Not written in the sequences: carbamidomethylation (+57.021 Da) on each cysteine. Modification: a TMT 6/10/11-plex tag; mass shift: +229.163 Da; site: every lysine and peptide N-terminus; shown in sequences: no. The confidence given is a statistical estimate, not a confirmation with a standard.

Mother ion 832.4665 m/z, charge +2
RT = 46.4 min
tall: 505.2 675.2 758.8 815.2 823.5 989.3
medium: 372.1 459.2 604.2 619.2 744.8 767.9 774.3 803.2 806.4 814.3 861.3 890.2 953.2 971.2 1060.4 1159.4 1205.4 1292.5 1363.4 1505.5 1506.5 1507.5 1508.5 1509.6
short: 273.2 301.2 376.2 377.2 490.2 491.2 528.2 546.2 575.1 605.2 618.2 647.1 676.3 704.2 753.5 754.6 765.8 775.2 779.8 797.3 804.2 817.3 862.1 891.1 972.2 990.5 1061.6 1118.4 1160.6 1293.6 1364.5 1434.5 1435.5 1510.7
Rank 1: AASSEQSVAVKE [confident, 99%]
Chemical formula: C65[13C]8H124N16[15N]2O25; Calculated monoisotopic mass: 1662.9194 Da; Precursor mass error: -0.6 ppm; Share of listed intensity explained: 65%; Species: Mus musculus; Specificity: one end was not made by the enzyme
Peaks accounted for:
b11++	758.8
y4	675.2
precursor-H2O++	823.5
y7 or b8	989.3
y2	505.2
b9	1060.4
b10	1159.4
y3	604.2
b6	803.2
y11	1363.4
y6	861.3
b7	890.2
y10	1292.5
y9	1205.4
b8-H2O	971.2
y5	774.3
b2	372.1
b3	459.2
y8	1118.4
b4	546.2
y4 isotope	676.3
b6 isotope	804.2
y11 isotope	1364.5
b10 isotope	1160.6
a5	647.1
b7 isotope	891.1
y6 isotope	862.1
y10 isotope	1293.6
y3 isotope	605.2

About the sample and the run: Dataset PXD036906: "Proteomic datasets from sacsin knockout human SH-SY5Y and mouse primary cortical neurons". Biological source: Mus musculus. The peptides result from digestion with trypsin. These are CID spectra. MS2 resolution: low (0.5 m/z tolerance).